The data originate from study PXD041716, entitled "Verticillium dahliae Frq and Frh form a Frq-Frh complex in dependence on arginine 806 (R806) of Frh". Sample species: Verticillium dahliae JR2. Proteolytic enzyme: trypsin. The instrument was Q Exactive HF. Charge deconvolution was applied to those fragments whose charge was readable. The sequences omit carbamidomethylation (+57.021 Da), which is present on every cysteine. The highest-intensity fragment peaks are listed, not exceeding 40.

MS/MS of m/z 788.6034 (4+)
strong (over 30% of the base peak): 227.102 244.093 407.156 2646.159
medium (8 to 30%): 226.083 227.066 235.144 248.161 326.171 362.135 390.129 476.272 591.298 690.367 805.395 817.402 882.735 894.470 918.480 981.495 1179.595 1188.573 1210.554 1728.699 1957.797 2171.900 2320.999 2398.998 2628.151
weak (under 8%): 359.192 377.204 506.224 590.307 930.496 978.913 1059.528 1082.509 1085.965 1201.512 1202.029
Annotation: 226.08 b(2)-H2O, 227.07 b(2)-NH3, 227.10 int PE, 244.09 b(2), 248.16 y(2), 326.17 int VPE, 359.19 y(3)-H2O, 377.20 y(3), 390.13 b(3)-NH3, 407.16 b(3), 476.27 y(4), 506.22 b(4), 591.30 y(5), 690.37 y(6), 805.40 y(7), 918.48 y(8), 1202.03 y(22)-NH3++, 2321.00 y(21), 2628.15 y(24)-H2O, 2646.16 y(24)
Possible sequences: {"DQYVPEVSALDFTQNSESGQLDVDVETK plus a calcium ion in place of two protons (+37.947 Da), site not determined": "low"}